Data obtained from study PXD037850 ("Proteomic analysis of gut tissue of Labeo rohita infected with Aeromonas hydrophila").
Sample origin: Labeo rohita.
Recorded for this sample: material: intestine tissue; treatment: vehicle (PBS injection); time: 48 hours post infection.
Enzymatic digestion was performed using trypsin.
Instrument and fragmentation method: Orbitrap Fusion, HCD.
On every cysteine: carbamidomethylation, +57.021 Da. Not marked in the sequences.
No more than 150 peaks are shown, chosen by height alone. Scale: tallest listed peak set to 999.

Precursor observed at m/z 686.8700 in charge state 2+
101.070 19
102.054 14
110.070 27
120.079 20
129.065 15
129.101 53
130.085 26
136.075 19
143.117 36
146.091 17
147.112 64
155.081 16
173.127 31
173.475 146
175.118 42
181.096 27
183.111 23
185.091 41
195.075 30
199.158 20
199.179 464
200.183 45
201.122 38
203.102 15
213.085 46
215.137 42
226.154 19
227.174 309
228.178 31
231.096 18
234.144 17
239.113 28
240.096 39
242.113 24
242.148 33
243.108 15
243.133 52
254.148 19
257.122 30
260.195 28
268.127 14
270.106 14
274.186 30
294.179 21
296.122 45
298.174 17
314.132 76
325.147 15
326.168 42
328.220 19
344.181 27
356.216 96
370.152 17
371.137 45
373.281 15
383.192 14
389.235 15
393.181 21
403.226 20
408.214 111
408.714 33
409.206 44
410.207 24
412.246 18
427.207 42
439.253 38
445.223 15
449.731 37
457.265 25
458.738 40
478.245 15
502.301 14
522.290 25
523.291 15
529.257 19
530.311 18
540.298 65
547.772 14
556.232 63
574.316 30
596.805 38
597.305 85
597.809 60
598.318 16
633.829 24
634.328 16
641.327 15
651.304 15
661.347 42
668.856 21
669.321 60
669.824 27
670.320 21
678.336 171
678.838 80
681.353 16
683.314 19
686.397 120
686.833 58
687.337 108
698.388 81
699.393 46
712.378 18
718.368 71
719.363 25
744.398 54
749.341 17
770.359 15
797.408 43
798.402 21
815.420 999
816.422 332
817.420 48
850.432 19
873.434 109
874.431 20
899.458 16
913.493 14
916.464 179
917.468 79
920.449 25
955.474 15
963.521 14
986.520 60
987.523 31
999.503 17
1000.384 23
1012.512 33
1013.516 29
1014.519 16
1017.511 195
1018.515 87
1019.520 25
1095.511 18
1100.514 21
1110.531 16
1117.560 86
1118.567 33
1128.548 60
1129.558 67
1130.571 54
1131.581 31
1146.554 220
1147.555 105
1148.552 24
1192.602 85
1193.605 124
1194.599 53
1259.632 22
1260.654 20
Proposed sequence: LLETTPGSGQELK (confidence 99%)
Precursor error: +0.6 ppm
Share of listed intensity explained: 58%
Cleavages seen: 11 of 12
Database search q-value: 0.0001
Fragment assignments: y1+ at 147.112 | y2+ at 260.195 | y3+ at 389.235 | y5+ at 574.316 | y6+ at 661.347 | y7+ at 718.368 | y8+ at 815.420 | y8++ at 408.214 | y9+ at 916.464 | y9++ at 458.738 | y10+ at 1017.511 | y11+ at 1146.554 | y12+ at 1259.632 | b2+ at 227.174 | b3+ at 356.216 | b4+ at 457.265 | b7+ at 712.378 | y1-H2O+ at 129.101 | y1-NH3+ at 130.085 | y8-H2O+ at 797.408 | y9-H2O++ at 449.731 | y10-H2O+ at 999.503 | y11-H2O+ at 1128.548 | b4-H2O+ at 439.253 | b5-H2O+ at 540.298 | a2+ at 199.179 | a3+ at 328.220 | int. PG at 155.081 | int. TT-H2O at 185.091 | int. TT at 203.102 | int. ET-H2O at 213.085 | int. LE-CO at 215.137 | int. ET at 231.096 | int. PGS at 242.113 | int. LE at 243.133 | int. LET-H2O at 326.168 | int. LET at 344.181 | int. LETT at 445.223 | int. PGSGQE at 556.232 | Q immonium at 101.070 | E immonium at 102.054 | a2+ M+1 at 200.183 | b2+ M+1 at 228.178 | y8++ M+1 at 408.714 | y8+ M+1 at 816.422 | y8+ M+2 at 817.420 | y9+ M+1 at 917.468 | y10+ M+1 at 1018.515 | y10+ M+2 at 1019.520 | y11-H2O+ M+1 at 1129.558 | y11-H2O+ M+2 at 1130.571 | y11-H2O+ M+3 at 1131.581 | y11+ M+1 at 1147.555 | y11+ M+2 at 1148.552